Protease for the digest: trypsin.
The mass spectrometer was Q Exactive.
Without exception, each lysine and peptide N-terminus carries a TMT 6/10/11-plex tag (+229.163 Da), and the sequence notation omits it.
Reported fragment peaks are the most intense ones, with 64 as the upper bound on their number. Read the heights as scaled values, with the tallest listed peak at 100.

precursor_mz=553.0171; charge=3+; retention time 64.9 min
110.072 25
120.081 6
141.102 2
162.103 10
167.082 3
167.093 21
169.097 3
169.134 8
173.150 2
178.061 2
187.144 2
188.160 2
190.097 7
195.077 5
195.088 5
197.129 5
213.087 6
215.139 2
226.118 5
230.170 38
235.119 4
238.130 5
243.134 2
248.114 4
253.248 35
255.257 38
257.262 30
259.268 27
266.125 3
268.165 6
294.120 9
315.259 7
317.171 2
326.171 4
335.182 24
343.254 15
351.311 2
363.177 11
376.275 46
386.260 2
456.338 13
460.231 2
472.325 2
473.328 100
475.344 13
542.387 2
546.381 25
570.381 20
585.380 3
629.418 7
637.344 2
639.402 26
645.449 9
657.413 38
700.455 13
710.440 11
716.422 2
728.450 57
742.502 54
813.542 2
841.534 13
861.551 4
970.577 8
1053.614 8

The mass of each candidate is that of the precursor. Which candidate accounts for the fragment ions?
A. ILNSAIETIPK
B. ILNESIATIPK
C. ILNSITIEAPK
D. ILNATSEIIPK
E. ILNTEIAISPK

It is A, ILNSAIETIPK. Ion matches (b and y): 9 for A, 6 for B, 6 for C, 5 for D and 5 for E.

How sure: 99%
Interpreted peaks: [(187.144, "TI-28 internal"), (197.129, "TI-18 internal"), (215.139, "TI internal"), (230.170, "intact tag"), (243.134, "IE internal"), (315.259, "a1"), (343.254, "b1"), (376.275, "y1"), (456.338, "b2"), (473.328, "y2"), (542.387, "a3"), (570.381, "b3"), (629.418, "a4"), (639.402, "b4-18"), (657.413, "b4"), (700.455, "a5"), (710.440, "b5-18"), (728.450, "b5"), (813.542, "a6"), (841.534, "b6"), (970.577, "b7"), (1053.614, "b8-18")]